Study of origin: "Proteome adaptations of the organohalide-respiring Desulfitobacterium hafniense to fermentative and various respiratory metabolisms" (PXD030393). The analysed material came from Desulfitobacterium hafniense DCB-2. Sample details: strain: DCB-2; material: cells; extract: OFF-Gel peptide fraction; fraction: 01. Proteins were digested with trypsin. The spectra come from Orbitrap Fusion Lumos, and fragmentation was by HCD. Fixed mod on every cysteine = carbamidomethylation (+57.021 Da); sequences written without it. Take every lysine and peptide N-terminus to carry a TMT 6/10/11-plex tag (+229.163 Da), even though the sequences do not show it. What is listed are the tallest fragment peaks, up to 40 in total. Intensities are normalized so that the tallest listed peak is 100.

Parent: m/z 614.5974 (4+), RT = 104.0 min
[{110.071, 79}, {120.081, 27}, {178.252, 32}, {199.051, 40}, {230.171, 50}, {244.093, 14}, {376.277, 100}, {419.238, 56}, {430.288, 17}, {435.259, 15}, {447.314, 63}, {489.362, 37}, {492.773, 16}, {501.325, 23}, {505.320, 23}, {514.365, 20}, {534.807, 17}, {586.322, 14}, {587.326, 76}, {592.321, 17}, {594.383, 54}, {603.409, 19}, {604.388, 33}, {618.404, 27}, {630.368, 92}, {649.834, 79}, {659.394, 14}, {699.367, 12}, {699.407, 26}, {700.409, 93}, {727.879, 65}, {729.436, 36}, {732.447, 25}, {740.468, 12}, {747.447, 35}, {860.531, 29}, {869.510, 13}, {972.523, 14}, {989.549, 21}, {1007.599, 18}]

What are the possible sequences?
FLLHEAQDDVGVAVQDIK (firm, 99%)

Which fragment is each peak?
  376.277 y1
  489.362 y2
  604.388 y3
  732.447 y4
  603.409 b3
  740.468 b4
  869.510 b5
  435.259 b5^2
  534.807 b7^2
  592.321 b8^2
  649.834 b9^2
  699.367 b10^2
  727.879 b11^2
  110.071 imm H
  120.081 imm F
  230.171 intact tag
Probably mixed in: DLEIHFLELEK [z=3] - y2 505.320, b3 587.326, y3 618.404, b4 700.409, y4 747.447, y5 860.531, y6 1007.599